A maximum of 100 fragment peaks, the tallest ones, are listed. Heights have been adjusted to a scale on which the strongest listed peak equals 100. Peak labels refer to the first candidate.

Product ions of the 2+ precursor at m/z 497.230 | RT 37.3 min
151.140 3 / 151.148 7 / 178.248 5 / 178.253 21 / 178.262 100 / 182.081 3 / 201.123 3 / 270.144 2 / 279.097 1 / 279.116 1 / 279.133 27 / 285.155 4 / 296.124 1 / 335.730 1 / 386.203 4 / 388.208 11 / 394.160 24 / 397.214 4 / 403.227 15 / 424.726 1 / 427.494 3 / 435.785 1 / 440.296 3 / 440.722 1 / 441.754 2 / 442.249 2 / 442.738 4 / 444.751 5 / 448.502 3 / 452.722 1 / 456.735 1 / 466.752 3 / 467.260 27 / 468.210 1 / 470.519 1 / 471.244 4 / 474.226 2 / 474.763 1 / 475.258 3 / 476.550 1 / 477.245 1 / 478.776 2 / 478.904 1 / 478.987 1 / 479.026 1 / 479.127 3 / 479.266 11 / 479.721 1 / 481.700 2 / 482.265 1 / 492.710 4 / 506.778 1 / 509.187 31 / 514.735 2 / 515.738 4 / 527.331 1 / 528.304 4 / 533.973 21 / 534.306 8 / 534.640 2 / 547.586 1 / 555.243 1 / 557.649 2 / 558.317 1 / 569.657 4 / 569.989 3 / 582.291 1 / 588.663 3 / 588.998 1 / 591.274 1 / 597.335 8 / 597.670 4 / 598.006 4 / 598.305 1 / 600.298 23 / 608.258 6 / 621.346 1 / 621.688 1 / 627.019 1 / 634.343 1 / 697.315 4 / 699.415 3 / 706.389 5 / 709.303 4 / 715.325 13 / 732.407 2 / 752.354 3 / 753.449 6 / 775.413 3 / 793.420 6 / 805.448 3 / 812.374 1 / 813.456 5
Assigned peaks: y1 +Y = 182.081; y2 +P = 279.133; y3 +D = 394.160; y4 +D = 509.187; y5 +V = 608.258; y6 +T = 709.303; b3 +VGQ = 285.155; b4 +T = 386.203; b6 +VD = 600.298; b7 +D = 715.325; b8 +P = 812.374; b5-H2O = 467.260; b6-H2O = 582.291; b7-H2O = 697.315
First choice: VGQTVDDPY - 0.99
Modifications: none
Intensity explained: 32%
Cleavages seen: 6 of 8
Source protein: Cofilin-1 (CFL1, P23528)
Location: 60-68
Organism: Homo sapiens
Observed mass: 992.445 Da

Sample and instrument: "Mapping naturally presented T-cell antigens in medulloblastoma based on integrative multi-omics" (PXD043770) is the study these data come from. The sample comes from Homo sapiens. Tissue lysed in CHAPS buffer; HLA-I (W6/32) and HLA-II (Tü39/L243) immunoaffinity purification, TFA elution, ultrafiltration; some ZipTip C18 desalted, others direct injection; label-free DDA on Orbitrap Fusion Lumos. The spectra come from peptides that were not subjected to protease digestion. Setup: Orbitrap Fusion Lumos, CID.